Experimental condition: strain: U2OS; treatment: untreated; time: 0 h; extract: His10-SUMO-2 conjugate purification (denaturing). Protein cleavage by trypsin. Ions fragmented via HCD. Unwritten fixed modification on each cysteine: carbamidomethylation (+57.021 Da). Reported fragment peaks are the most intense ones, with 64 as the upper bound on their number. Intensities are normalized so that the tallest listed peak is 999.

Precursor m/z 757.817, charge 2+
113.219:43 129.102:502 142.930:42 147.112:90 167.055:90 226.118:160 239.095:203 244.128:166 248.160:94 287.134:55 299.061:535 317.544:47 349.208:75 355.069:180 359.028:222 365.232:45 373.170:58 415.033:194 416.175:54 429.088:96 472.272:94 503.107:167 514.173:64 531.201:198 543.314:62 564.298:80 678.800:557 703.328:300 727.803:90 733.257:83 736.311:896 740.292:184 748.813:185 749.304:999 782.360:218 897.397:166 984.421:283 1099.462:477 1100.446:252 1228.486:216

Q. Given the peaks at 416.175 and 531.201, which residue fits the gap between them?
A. The gap equals 115.026 and corresponds to aspartate (D), which has a residue mass of 115.027.

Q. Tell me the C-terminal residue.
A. Lysine, K.

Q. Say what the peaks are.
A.
147.112	y1 +K
248.160	y2 +T
349.208	y3 +T
564.298	y5 +TN
782.360	y7 +SM
897.397	y8 +D
984.421	y9 +S
1099.462	y10 +D
1228.486	y11 +E
678.800	y12++ +K
287.134	b2 +(carb)-DK
416.175	b3 +E
531.201	b4 +D
733.257	b6 +SD
129.102	y1-H2O
514.173	b4-NH3
748.813	precursor-H2O++
749.304	precursor-NH3++
373.170	int(KED)

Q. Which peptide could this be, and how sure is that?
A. (carb)-DKEDSDSMTNTTK (prob. 99%)

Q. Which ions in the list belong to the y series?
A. y1, y2, y3, y5, y7, y8, y9, y10, y11 and y12.

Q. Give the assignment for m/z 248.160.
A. At m/z 248.160 the ion is y2, which denotes the last 2 residues (TK), charge 1+.